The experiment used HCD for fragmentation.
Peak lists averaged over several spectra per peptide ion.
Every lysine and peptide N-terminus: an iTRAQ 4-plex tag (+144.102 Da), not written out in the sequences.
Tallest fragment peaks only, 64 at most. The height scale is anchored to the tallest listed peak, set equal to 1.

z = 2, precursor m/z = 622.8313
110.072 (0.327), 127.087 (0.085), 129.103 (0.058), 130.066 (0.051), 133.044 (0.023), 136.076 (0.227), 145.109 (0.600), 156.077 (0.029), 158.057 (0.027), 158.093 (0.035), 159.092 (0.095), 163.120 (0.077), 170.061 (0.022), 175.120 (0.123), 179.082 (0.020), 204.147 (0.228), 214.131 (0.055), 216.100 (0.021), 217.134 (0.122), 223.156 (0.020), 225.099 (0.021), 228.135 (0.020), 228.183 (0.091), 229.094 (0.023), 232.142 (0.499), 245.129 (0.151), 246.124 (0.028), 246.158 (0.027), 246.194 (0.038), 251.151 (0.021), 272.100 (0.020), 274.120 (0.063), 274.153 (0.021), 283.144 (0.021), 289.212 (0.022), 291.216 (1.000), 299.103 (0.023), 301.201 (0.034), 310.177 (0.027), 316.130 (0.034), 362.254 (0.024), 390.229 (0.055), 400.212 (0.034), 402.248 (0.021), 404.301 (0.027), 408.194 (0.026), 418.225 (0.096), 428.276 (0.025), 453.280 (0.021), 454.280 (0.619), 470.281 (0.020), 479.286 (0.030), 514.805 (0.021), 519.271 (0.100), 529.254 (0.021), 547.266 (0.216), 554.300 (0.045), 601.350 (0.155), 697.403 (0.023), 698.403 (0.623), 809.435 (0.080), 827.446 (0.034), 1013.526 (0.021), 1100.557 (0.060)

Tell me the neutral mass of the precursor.
Neutral mass = 2 × (m/z − 1.00728) = 1243.648 Da.

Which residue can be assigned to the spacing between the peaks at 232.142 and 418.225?
That is a gap of 186.083, so it matches tryptophan (W) (residue mass 186.079).

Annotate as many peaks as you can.
- y1, 291.216
- y2, 454.280
- y3, 601.350
- y4, 698.403
- y5, 827.446
- y6, 1013.526
- b1, 232.142
- b2, 418.225
- b3, 547.266
- y5-18, 809.435
- b2-18, 400.212
- b3-18, 529.254
- a1, 204.147
- a2, 390.229
- a3, 519.271
- int. PF-28, 217.134
- int. PF, 245.129
- int. WE, 316.130
- int. PFY, 408.194
- immonium Y, 136.076
- immonium W, 159.092
- tag ion, 145.109

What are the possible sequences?
SWEPFYK, probability 99%